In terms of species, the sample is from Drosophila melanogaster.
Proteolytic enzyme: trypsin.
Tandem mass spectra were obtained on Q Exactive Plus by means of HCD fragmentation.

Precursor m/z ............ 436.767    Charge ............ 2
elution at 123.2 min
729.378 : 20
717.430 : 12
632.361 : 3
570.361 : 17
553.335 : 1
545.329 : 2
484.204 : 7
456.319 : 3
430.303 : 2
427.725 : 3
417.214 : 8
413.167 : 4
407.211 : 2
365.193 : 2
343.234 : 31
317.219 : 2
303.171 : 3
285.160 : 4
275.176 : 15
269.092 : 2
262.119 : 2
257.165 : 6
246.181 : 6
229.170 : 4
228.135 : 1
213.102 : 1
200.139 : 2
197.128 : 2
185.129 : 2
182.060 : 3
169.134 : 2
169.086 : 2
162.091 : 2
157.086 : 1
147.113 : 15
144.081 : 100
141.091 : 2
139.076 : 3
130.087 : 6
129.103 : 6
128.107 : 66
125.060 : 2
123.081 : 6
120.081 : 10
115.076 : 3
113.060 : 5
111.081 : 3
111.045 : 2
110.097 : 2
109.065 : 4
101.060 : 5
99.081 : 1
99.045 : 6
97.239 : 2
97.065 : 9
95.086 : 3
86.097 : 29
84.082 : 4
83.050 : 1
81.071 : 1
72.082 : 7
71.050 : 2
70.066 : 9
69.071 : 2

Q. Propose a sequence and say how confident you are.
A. (+42.01)-LFNIPVK
Chance of being right: 85%
Also possible: anything else - 15%

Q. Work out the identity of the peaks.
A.
128.107 → a1
343.234 → y3
86.097 → immonium L/I
570.361 → y5
147.113 → y1
275.176 → a2
717.430 → y6
120.081 → immonium F
70.066 → immonium P
417.214 → b3
72.082 → immonium V
129.103 → y1-H2O
246.181 → y2
130.087 → y1-NH3
285.160 → b2-H2O
84.082 → immonium K-NH3
303.171 → b2
456.319 → y4
197.128 → internal PV
262.119 → internal FN
169.134 → internal PV-CO
200.139 → internal NI-CO
553.335 → y5-NH3
228.135 → internal NI

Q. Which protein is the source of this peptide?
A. Nicotinate phosphoribosyltransferase (Naprt, Q9VQX4), residues 214 to 220.